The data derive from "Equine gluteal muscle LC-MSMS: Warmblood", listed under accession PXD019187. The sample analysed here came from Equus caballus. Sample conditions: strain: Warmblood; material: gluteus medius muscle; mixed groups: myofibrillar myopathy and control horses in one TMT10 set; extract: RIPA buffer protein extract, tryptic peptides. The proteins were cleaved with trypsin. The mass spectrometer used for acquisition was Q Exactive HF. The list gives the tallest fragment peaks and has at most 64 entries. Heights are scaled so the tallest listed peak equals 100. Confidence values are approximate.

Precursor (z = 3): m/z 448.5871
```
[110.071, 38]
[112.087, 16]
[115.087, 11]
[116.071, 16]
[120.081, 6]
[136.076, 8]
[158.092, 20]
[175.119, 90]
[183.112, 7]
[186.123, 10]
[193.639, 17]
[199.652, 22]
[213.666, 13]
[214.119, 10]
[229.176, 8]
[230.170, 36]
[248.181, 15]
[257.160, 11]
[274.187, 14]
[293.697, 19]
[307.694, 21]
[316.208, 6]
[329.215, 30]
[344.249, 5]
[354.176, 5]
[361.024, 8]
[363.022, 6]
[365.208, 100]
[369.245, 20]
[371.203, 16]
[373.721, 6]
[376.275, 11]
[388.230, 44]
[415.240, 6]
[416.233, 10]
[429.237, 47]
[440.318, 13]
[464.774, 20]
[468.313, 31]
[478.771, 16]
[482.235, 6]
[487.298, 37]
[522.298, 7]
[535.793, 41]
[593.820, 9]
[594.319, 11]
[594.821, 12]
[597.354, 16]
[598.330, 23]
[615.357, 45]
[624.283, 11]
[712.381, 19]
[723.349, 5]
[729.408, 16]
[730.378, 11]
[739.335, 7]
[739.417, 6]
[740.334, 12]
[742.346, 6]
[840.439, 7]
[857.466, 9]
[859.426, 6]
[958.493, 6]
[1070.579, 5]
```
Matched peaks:
m/z 175.119: y1
m/z 274.187: y2
m/z 388.230: y3
m/z 487.298: y4
m/z 615.357: y5
m/z 730.378: y6
m/z 859.426: y7
m/z 958.493: y8
m/z 193.639: b1^2
m/z 307.694: b3^2
m/z 729.408: b4
m/z 365.208: b4^2
m/z 857.466: b5
m/z 429.237: b5^2
m/z 478.771: b6^2
m/z 1070.579: b7
m/z 535.793: b7^2
m/z 158.092: y1-NH3
m/z 257.160: y2-NH3
m/z 371.203: y3-NH3
m/z 598.330: y5-NH3
m/z 468.313: b2-NH3
m/z 597.354: b3-NH3
m/z 712.381: b4-NH3
m/z 840.439: b5-NH3
m/z 186.123: int(VN-CO)
m/z 214.119: int(VN)
m/z 112.087: immonium R-NH3
m/z 230.170: cleaved tag
Top hit: [+229.1629]-RVEDQVNVR (confidence 99%)
Modifications: a TMT 6/10/11-plex tag on the N-terminus; Mass error: -9.3 ppm; Explained intensity: 65%; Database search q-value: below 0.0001; Protein: Spectrin beta chain (SPTB, A0A3Q2HTV6); Residues: 1423-1431; Taxon: Equus caballus; Observed mass: 1342.739 Da; Stretches of unproven order: none